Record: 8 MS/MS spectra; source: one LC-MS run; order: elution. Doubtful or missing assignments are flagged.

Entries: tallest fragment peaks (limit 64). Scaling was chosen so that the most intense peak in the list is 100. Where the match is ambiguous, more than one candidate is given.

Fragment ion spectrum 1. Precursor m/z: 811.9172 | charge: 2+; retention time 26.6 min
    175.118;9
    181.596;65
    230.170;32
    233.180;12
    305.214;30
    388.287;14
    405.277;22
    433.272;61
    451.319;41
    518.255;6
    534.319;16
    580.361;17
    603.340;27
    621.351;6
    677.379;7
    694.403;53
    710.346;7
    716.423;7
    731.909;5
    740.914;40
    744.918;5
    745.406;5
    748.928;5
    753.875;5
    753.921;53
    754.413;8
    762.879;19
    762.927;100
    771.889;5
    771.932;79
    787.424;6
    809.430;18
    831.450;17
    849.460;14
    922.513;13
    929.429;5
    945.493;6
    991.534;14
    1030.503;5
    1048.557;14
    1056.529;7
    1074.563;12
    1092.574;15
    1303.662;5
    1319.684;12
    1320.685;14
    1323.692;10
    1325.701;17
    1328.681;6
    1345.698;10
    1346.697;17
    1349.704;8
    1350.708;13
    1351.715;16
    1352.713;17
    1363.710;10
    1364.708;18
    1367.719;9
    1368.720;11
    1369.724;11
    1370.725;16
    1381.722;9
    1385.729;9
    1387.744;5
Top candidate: (+304.21)-QTS(+79.97)LDNEK(+304.21)
Assignment confidence: confident, 99%
Monoisotopic mass: 1621.8210 Da
Mass error: -0.7 ppm
Bonds covered: 7 of 7
Protein's organism: Mus musculus
Fragment annotation: 305.214 (tag ion) | 405.277 (a1) | 433.272 (b1) | 451.319 (y1) | 534.319 (b2) | 580.361 (y2) | 603.340 (b3-H3PO4) | 677.379 (y3-NH3) | 694.403 (y3) | 716.423 (b4-H3PO4) | 762.927 (precursor-H3PO4 2+) | 809.430 (y4) | 831.450 (b5-H3PO4) | 922.513 (y5) | 929.429 (b5) | 945.493 (b6-H3PO4) | 991.534 (y6-H3PO4) | 1092.574 (y7-H3PO4)

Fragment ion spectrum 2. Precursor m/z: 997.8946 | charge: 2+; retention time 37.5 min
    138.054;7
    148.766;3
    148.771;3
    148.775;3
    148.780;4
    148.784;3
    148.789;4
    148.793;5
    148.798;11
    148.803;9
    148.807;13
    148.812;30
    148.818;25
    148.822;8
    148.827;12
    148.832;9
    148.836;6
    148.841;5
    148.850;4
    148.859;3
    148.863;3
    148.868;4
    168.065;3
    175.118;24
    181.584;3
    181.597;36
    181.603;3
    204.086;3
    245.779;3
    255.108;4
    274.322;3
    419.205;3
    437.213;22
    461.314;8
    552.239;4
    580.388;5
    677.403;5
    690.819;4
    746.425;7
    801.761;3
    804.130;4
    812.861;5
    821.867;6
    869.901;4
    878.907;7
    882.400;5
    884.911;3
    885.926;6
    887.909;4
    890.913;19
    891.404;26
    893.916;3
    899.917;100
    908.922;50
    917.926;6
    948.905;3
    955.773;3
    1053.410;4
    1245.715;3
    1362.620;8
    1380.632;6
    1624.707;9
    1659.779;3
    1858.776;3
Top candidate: (+304.21)-RFS(+79.97)S(+79.97)GGEEEDFDR
Assignment confidence: fairly confident, 90%
Monoisotopic mass: 1993.7781 Da
Mass error: -1.7 ppm
Bonds covered: 5 of 12
Protein's organism: Mus musculus
Fragment annotation: 175.118 (y1) | 419.205 (y3-H2O) | 437.213 (y3) | 461.314 (b1) | 552.239 (y4) | 580.388 (a2) | 677.403 (b3-H3PO4) | 948.905 (precursor-H3PO4 2+) | 1053.410 (y9)

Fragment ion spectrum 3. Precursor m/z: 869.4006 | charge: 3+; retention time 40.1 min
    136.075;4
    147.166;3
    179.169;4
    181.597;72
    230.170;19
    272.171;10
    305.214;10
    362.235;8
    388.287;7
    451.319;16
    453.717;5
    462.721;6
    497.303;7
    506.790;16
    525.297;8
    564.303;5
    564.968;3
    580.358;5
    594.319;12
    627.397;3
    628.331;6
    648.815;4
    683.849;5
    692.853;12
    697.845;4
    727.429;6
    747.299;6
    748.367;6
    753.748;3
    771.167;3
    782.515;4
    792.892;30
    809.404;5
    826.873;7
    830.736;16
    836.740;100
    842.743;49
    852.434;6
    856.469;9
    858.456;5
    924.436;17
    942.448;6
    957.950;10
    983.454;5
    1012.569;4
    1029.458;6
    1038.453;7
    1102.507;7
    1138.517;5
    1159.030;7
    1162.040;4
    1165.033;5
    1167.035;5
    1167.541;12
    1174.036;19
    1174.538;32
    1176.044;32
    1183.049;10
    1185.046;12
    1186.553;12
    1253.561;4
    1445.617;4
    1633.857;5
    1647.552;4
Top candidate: (+304.21)-GYS(+79.97)SQDAEEQDREFEK(+304.21)
Assignment confidence: confident, 98%
Monoisotopic mass: 2605.1831 Da
Mass error: -1.2 ppm
Bonds covered: 12 of 15
Protein's organism: Mus musculus
Fragment annotation: 136.075 (Imm-Y) | 305.214 (tag ion) | 362.235 (b1) | 451.319 (y1) | 497.303 (a2) | 506.790 (y5 2+) | 525.297 (b2) | 564.303 (y6 2+) | 580.358 (y2) | 594.319 (b3-H3PO4) | 628.331 (y7 2+) | 683.849 (y8-H2O 2+) | 692.853 (y8 2+) | 727.429 (y3) | 748.367 (y9-H2O 2+) | 792.892 (y10 2+) | 809.404 (b5-H3PO4) | 826.873 (b12-H3PO4 2+) | 836.740 (precursor-H3PO4 3+) | 856.469 (y4) | 924.436 (b6-H3PO4) | 957.950 (y13 2+) | 1012.569 (y5) | 1029.458 (b15-H3PO4 2+) | 1253.561 (b9-H3PO4)

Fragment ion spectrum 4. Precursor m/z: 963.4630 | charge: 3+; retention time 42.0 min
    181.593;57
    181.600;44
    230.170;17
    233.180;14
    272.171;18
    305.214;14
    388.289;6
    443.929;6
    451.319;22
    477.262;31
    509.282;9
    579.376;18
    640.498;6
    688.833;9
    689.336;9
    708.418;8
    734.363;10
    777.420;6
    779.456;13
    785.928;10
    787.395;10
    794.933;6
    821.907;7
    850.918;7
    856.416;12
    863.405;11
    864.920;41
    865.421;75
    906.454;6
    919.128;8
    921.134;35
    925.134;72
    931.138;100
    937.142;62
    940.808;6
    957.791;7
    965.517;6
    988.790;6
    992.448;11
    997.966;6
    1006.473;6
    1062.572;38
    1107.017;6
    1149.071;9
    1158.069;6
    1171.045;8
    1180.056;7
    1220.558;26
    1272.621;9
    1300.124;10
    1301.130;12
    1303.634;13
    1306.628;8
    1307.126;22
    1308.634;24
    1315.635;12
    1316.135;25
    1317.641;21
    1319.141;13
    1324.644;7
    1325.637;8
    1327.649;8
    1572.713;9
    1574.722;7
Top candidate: (+304.21)-GDQEEELDRPVSS(+79.97)PGEAEQK(+304.21)
Assignment confidence: fairly confident, 85%
Next best: (+304.21)-GDQEEELDRPVS(+79.97)SPGEAEQK(+304.21) [doubtful, 15%]
Same sequence; the site is what is uncertain.
Monoisotopic mass: 2887.3734 Da
Mass error: -2.1 ppm
Bonds covered: 12 of 19
Protein's organism: Mus musculus
Fragment annotation, taking the likeliest candidate: 305.214 (tag ion) | 451.319 (y1) | 477.262 (b2) | 579.376 (y2) | 688.833 (b9 2+) | 689.336 (b9 2+ iso1) | 708.418 (y3) | 734.363 (b4) | 779.456 (y4) | 785.928 (y12-H3PO4 2+) | 863.405 (b5) | 864.920 (b13-H3PO4 2+) | 865.421 (b13-H3PO4 2+ iso1) | 957.791 (precursor-NH3 3+) | 965.517 (y6) | 992.448 (b6) | 1006.473 (b16-H3PO4 2+) | 1062.572 (y7) | 1220.558 (b8)

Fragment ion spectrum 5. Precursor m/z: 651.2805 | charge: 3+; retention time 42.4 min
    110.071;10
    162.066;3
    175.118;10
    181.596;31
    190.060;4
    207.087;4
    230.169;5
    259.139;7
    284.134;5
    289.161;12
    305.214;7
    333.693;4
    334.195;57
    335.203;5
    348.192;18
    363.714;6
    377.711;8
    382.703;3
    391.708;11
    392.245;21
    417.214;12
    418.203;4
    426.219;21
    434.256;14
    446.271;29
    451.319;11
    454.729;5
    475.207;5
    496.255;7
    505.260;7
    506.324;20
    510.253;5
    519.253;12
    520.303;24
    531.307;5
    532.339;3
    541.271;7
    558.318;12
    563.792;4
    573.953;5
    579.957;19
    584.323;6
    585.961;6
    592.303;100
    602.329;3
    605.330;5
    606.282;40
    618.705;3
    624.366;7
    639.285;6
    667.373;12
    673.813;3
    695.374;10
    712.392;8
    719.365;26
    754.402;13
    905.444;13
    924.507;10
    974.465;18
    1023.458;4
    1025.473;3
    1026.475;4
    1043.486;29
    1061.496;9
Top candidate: (+304.21)-SPS(+79.97)HSS(+79.97)WLSTEGGR
Assignment confidence: fairly confident, 90%
Next best: (+304.21)-S(+79.97)PSHSS(+79.97)WLSTEGGR [doubtful, 5%]
Same sequence; the site is what is uncertain.
Monoisotopic mass: 1950.8199 Da
Mass error: -0.1 ppm
Bonds covered: 8 of 13
Protein's organism: Mus musculus
Fragment annotation, taking the likeliest candidate: 110.071 (Imm-H) | 175.118 (y1) | 289.161 (y3) | 305.214 (tag ion) | 348.192 (b4-H3PO4 2+) | 391.708 (b5-H3PO4 2+) | 392.245 (b1) | 418.203 (y4) | 475.207 (b6-H3PO4 2+) | 519.253 (y5) | 558.318 (b3-H3PO4) | 606.282 (y6) | 695.374 (b4-H3PO4) | 719.365 (y7) | 905.444 (y8) | 974.465 (y9-H3PO4) | 1061.496 (y10-H3PO4)

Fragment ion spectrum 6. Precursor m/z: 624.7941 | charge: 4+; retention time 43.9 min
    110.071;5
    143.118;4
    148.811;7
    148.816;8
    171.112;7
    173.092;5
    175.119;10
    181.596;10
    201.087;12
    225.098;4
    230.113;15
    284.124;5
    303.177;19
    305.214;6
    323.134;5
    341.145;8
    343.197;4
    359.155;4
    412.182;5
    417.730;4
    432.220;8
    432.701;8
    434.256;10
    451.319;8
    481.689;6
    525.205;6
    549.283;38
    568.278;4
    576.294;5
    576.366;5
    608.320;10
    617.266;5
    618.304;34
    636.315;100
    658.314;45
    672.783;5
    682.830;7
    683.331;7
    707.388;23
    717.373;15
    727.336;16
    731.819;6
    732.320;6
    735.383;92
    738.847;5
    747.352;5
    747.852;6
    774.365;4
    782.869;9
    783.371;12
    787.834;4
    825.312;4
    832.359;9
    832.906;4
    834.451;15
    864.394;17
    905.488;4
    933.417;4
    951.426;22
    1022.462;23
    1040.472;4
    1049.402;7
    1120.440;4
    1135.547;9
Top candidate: (+304.21)-EDSVVAETQLASHS(+79.97)PEEQR
Assignment confidence: confident, 99%
Monoisotopic mass: 2495.1502 Da
Mass error: -1.2 ppm
Bonds covered: 16 of 18
Protein's organism: Mus musculus
Fragment annotation: 110.071 (Imm-H) | 143.118 (internal VA-CO) | 171.112 (internal VA) | 173.092 (internal AE-CO) | 175.119 (y1) | 201.087 (internal AE) | 225.098 (internal SH) | 230.113 (internal TQ) | 303.177 (y2) | 305.214 (tag ion) | 341.145 (internal ETQ-H2O) | 343.197 (internal TQL) | 359.155 (internal ETQ) | 432.220 (y3) | 432.701 (y7-H3PO4 2+) | 434.256 (b1) | 481.689 (y7 2+) | 525.205 (y8 2+) | 549.283 (b2) | 568.278 (y10-H3PO4 2+) | 608.320 (a3) | 617.266 (y10 2+) | 618.304 (b3-H2O) | 636.315 (b3) | 658.314 (y5) | 672.783 (y11-NH3 2+) | 682.830 (y12-H3PO4 2+) | 683.331 (y12-H3PO4 2+ iso1) | 707.388 (a4) | 717.373 (b4-H2O) | 727.336 (y6-H3PO4) | 731.819 (y12 2+) | 732.320 (y12 2+ iso1) | 735.383 (b4) | 747.352 (y13-H3PO4 2+) | 747.852 (y13-H3PO4 2+ iso1) | 782.869 (y14-H3PO4 2+) | 783.371 (y14-H3PO4 2+ iso1) | 825.312 (y6) | 834.451 (b5) | 864.394 (y7-H3PO4) | 905.488 (b6) | 951.426 (y8-H3PO4) | 1022.462 (y9-H3PO4) | 1049.402 (y8) | 1120.440 (y9) | 1135.547 (y10-H3PO4)

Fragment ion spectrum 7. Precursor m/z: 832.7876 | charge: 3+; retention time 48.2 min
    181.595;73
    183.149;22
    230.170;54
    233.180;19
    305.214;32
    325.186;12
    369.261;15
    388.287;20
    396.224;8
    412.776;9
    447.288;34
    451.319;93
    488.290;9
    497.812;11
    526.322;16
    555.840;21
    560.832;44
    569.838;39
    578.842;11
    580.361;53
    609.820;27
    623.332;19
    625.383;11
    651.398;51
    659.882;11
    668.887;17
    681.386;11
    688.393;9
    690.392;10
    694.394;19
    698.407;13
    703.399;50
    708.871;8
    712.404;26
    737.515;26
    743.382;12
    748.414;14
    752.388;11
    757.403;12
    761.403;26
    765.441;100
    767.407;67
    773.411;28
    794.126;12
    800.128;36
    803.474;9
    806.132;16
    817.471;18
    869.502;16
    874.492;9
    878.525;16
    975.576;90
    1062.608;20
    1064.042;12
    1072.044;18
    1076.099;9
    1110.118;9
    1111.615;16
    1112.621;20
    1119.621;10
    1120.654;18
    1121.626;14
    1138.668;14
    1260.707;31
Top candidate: (+304.21)-K(+304.21)SS(+79.97)TGSPTSPINAEK(+304.21)
Assignment confidence: fairly confident, 90%
Monoisotopic mass: 2495.3454 Da
Mass error: -1.8 ppm
Bonds covered: 10 of 14
Fragment annotation: 305.214 (tag ion) | 325.186 (internal PIN) | 369.261 (b1 2+) | 396.224 (internal PINA) | 412.776 (b2 2+) | 447.288 (b3-H3PO4 2+) | 451.319 (y1) | 488.290 (y6 2+) | 497.812 (b4-H3PO4 2+) | 526.322 (b5-H3PO4 2+) | 569.838 (b6-H3PO4 2+) | 580.361 (y2) | 609.820 (b6-H2O 2+) | 651.398 (y3) | 668.887 (b8-H3PO4 2+) | 708.871 (b8-H2O 2+) | 712.404 (b9-H3PO4 2+) | 737.515 (b1) | 748.414 (y4-NH3) | 752.388 (b9-H2O 2+) | 765.441 (y4) | 800.128 (precursor-H3PO4 3+) | 817.471 (b11-H3PO4 2+) | 874.492 (b12-H3PO4 2+) | 878.525 (y5) | 975.576 (y6) | 1062.608 (y7) | 1138.668 (b6-H3PO4) | 1260.707 (y9)

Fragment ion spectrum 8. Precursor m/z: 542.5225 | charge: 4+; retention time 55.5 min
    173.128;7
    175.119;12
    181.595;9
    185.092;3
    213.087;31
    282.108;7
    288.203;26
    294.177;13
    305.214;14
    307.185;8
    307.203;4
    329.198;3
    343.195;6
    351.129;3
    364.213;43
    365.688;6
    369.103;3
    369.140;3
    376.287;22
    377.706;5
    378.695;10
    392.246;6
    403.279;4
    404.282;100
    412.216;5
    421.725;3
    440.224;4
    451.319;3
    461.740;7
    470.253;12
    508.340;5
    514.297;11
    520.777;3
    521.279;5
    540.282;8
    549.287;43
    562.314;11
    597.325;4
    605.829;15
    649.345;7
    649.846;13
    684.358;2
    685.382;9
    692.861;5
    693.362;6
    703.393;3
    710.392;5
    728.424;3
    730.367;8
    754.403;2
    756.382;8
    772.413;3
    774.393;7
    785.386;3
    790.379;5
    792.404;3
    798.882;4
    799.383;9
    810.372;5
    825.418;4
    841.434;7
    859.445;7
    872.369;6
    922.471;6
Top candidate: (+304.21)-VPS(+79.97)DSSLGTPDGRPELR
Assignment confidence: leaning, 75%
Next best: (+304.21)-VPSDS(+79.97)SLGTPDGRPELR [doubtful, 20%]
Same sequence; the site is what is uncertain.
Protein's organism: Mus musculus
Fragment annotation, taking the likeliest candidate: 175.119 (y1) | 185.092 (internal PD-CO) | 213.087 (internal PD) | 288.203 (y2) | 305.214 (tag ion) | 364.213 (y6 2+) | 376.287 (a1) | 404.282 (b1) | 421.725 (y7 2+) | 440.224 (internal GRPE) | 461.740 (y8-NH3 2+) | 470.253 (y8 2+) | 514.297 (y4) | 520.777 (y9 2+) | 540.282 (y10-H2O 2+) | 549.287 (y10 2+) | 605.829 (y11 2+) | 649.345 (y12 2+) | 685.382 (b4-H3PO4) | 692.861 (y13 2+) | 693.362 (y13 2+ iso1) | 710.392 (y6-NH3) | 772.413 (b5-H3PO4) | 825.418 (y7-NH3) | 859.445 (b6-H3PO4) | 922.471 (y8-NH3)

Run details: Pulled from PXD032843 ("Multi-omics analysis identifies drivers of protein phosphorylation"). This sample is of Mus musculus origin. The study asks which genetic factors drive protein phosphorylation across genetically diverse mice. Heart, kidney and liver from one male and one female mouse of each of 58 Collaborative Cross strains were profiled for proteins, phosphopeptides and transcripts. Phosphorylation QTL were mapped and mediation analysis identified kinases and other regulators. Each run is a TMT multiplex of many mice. Recorded for this sample: strain: Collaborative Cross strains (mixed in multiplex); material: heart; treatment: fasted 6 hours; extract: Fe-NTA phosphopeptide enrichment; multiplexed samples: male and female mice of 58 Collaborative Cross strains plus pooled reference. The digestion used trypsin. The peptide ions were fragmented by HCD.